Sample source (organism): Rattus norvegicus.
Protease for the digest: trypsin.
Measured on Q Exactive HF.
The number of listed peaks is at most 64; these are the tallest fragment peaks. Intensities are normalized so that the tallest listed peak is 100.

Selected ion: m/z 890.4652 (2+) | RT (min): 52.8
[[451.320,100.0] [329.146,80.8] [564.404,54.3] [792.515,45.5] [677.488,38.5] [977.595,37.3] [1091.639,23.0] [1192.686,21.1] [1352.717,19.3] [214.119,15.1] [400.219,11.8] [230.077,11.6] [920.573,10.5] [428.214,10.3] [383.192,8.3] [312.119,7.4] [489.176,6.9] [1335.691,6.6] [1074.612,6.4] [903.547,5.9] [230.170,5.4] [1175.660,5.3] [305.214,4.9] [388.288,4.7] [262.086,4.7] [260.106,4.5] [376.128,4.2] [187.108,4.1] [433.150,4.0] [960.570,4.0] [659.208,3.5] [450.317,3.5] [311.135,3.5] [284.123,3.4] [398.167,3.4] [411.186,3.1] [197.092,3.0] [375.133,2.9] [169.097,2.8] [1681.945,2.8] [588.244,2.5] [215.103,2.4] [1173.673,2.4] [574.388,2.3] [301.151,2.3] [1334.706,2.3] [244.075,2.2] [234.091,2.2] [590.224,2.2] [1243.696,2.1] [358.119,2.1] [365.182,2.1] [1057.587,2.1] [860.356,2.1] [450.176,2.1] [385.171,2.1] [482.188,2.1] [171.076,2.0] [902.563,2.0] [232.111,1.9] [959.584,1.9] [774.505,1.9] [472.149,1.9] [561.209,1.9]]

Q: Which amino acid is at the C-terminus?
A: Lysine, K.

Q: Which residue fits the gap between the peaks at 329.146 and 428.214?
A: With a residue mass of 99.068, valine (V) matches the gap of 99.068.

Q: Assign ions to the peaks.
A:
y1: 451.320
y2: 564.404
y3: 677.488
y4: 792.515
y5: 920.573
y6: 977.595
y7: 1091.639
y8: 1192.686
y9: 1352.717
b2: 214.119
b3: 329.146
b4: 428.214
b5: 588.244
b8: 860.356
y4-18: 774.505
y5-18: 902.563
y5-17: 903.547
y6-18: 959.584
y6-17: 960.570
y7-17: 1074.612
y8-17: 1175.660
y9-18: 1334.706
y9-17: 1335.691
b2-17: 197.092
b3-18: 311.135
b3-17: 312.119
b4-17: 411.186
a3: 301.151
a4: 400.219
int(DV-28): 187.108
int(DV): 215.103
int(ND): 230.077
int(VC(+57.02)-28): 232.111
int(C(+57.02)T-28): 234.091
int(C(+57.02)T-18): 244.075
int(VC(+57.02)): 260.106
int(C(+57.02)T): 262.086
int(C(+57.02)TN-18): 358.119
int(DVC(+57.02)): 375.133
int(C(+57.02)TN): 376.128
int(C(+57.02)TNG): 433.150
int(NDVC(+57.02)): 489.176
whole tag: 305.214

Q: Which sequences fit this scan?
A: VNDVC(+57.02)TNGQDLIK(+304.21)
Match confidence: confident, 99%

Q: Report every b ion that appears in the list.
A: b2, b3, b4, b5 and b8.

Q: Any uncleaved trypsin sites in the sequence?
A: No, none.

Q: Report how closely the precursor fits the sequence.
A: Calculation gives m/z 890.4651, hence an error of +0.1 ppm.

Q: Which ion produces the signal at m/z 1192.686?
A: The m/z 1192.686 peak is y8, meaning the last 8 residues (TNGQDLIK), charge 1+.